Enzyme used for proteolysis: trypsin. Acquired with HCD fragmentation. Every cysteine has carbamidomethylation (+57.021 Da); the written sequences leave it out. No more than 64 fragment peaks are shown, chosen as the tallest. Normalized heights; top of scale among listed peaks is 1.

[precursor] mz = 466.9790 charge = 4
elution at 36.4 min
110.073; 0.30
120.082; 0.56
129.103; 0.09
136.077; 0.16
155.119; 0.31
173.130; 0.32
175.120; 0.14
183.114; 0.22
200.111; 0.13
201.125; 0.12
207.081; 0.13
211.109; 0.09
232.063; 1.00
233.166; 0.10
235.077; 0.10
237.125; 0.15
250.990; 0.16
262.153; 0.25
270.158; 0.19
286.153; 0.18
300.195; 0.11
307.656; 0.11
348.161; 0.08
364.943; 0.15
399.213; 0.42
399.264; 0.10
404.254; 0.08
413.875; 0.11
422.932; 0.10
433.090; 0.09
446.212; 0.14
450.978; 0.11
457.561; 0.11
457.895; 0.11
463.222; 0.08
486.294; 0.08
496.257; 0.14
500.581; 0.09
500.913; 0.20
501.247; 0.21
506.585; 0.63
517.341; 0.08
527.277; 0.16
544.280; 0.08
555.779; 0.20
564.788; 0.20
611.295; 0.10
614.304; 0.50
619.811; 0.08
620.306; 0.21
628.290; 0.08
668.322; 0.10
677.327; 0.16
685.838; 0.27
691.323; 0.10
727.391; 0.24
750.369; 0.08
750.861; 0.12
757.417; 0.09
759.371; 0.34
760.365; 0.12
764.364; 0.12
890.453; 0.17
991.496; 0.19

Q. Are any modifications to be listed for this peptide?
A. Yes, as follows: oxidation on M1.

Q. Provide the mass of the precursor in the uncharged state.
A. 1863.887 Da. Working: subtract the proton mass 1.00728 from the m/z, then multiply by 4.

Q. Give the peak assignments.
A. {"y12³⁺": 506.585, "immonium F": 120.082, "y5": 614.304, "y3": 399.213, "y12²⁺": 759.371, "int. SI-CO": 173.130, "immonium H": 110.073, "y11²⁺": 685.838, "y2": 262.153, "y6": 727.391, "int. SI-H2O": 183.114, "y10-NH3²⁺": 620.306, "y9²⁺": 564.788, "y9-H2O²⁺": 555.779, "y8": 991.496, "y7": 890.453, "immonium Y": 136.077, "y4": 527.277, "y11-NH3²⁺": 677.327, "y8²⁺": 496.257, "y1": 175.120, "y3²⁺": 200.111, "a2": 207.081, "int. SI": 201.125, "y12-NH3²⁺": 750.861, "y11³⁺ isotope": 457.895, "y5²⁺": 307.656, "prec-CH4SO⁴⁺": 450.978, "y11³⁺": 457.561, "b2": 235.077, "b3": 348.161, "y10-H2O²⁺": 619.811, "y13³⁺": 544.280, "y12-H2O²⁺": 750.369}

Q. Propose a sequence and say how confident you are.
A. M[+15.9949]SIFNQHTYLSQHSR (0.99)

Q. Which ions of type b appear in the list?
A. b2 and b3.

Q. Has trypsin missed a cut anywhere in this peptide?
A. Count: 0.

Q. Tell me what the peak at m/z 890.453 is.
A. The peak at m/z 890.453 is the ion y7, which here means the last 7 residues (YLSQHSR), charge 1+.

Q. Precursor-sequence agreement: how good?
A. theoretical_mz=466.9744; error=+9.8 ppm.